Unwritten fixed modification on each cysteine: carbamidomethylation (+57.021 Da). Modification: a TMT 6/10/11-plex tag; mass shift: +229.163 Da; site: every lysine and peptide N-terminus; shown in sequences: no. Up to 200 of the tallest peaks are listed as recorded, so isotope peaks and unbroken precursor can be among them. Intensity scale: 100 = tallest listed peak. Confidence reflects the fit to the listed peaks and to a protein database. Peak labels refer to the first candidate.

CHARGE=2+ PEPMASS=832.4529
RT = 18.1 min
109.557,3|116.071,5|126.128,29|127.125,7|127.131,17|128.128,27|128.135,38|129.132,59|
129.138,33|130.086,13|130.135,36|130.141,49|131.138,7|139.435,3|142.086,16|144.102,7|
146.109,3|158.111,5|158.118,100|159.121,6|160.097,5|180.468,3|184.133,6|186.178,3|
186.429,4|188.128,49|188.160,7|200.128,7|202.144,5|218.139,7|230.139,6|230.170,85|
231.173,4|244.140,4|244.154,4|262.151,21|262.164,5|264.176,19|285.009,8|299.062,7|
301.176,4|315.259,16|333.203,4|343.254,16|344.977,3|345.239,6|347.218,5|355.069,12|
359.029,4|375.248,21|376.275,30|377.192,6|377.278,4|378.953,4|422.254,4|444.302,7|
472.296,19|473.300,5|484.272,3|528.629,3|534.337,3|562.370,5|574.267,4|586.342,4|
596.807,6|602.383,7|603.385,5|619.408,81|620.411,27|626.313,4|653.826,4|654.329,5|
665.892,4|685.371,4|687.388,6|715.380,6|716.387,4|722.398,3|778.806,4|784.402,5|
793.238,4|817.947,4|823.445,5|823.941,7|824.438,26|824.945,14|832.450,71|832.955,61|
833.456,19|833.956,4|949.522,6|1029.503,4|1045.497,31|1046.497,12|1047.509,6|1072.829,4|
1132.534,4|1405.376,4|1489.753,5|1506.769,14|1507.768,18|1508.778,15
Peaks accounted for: [(376.275, "y1 +K"), (619.408, "y3 +SR"), (949.522, "y6 +SQD"), (596.807, "y8 2+ +NE"), (343.254, "b1 +L"), (472.296, "b2 +E"), (586.342, "b3 +N"), (715.380, "b4 +E"), (1045.497, "b7 +SQD"), (1132.534, "b8 +S"), (602.383, "y3-NH3"), (784.402, "b5-H2O"), (315.259, "a1"), (444.302, "a2"), (687.388, "a4"), (823.445, "precursor-H2O 2+"), (823.941, "precursor-NH3 2+"), (832.450, "precursor 2+"), (230.170, "tag ion"), (126.128, "tag reporter"), (127.125, "tag reporter"), (127.131, "tag reporter"), (128.128, "tag reporter"), (128.135, "tag reporter"), (129.132, "tag reporter"), (129.138, "tag reporter"), (130.135, "tag reporter"), (130.141, "tag reporter"), (131.138, "tag reporter"), (231.173, "tag ion M+1"), (377.278, "y1 M+1"), (473.300, "b2 M+1"), (603.385, "y3-NH3 M+1"), (620.411, "y3 M+1"), (716.387, "b4 M+1"), (832.955, "precursor 2+ M+1"), (833.456, "precursor 2+ M+2"), (833.956, "precursor 2+ M+3"), (1046.497, "b7 M+1"), (1047.509, "b7 M+2")]
Putative peptide: LENESQDSRK
Confidence: near certain
Formula: C63[13C]8H120N18[15N]2O25; Theoretical neutral mass: 1662.8943 Da; Precursor error: -1.8 ppm; Share of listed intensity explained: 61%; Cleavages seen: 7 of 9; From protein: Nestin (Nes, Q6P5H2); Location: 1000-1009; Species: Mus musculus; Observed mass: 1662.891 Da; Order not fixed by the main ion series: S5-D7

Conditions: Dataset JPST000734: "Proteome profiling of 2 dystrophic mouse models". The biological source of the sample is Mus musculus. The sample: strain: C57BL/6 background; material: tibialis anterior muscle; health: mixed: healthy and Duchenne muscular dystrophy models; multiplexed genotypes: wild type, mdx, mdx52 (3 mice each); fraction: IEF fraction 59. Enzyme: trypsin. Acquisition details: instrument Q Exactive, fragmentation HCD.